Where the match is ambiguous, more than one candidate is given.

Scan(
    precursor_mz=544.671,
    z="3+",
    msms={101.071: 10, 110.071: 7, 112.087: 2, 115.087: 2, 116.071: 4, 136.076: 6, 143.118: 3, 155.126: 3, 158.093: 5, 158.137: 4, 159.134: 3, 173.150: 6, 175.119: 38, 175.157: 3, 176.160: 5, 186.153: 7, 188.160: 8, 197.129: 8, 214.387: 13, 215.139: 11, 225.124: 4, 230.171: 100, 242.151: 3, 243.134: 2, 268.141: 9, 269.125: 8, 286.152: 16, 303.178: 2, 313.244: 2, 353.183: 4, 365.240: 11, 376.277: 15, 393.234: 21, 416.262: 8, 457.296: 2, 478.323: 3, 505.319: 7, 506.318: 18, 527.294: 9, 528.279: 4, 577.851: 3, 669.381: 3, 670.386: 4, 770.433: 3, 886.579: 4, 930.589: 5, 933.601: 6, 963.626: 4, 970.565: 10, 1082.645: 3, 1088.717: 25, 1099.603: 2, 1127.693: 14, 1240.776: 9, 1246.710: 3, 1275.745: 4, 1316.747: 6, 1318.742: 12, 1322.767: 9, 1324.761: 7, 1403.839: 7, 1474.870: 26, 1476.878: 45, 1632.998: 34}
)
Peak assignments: 230.17 -> whole tag, 393.23 -> b1, 506.32 -> b2, 376.28 -> y1, 1127.69 -> b5, 365.24 -> a1, 505.32 -> y2, 136.08 -> imm(Y), 963.63 -> y4, 770.43 -> b4, 478.32 -> a2, 669.38 -> b3
Top hit: [+229.1629]-YLYTK[+229.1629]EK[+229.1629] (confident, 99%)
Modifications: a TMT 6/10/11-plex tag on the N-terminus, a TMT 6/10/11-plex tag on K5 and a TMT 6/10/11-plex tag on K7
Molecular formula: C69[13C]12H129N12[15N]3O19
Calculated mass: 1630.9903 Da
Cleavages seen: 6 of 6
Protein match: tRNA methyltransferase 10 homolog C (TRMT10C, Q7L0Y3)
Location: 135-141
Taxon: Homo sapiens
Observed mass: 1630.991 Da
Order not shown by the fragments: none

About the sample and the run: This one is from Homo sapiens. Conditions of this sample: strain: iPSC line with NKX2-1 GFP and SFTPC tdTomato reporters; material: iPSC-derived alveolar epithelial type 2 cells; genotype: doxycycline-inducible KRAS G12D in AAVS1; extract: whole proteome; tmt mix: doxycycline vs vehicle. enzyme=trypsin. Instrument used: Q Exactive HF-X. Where isotope peaks gave a fragment's charge, it was converted to its singly charged m/z.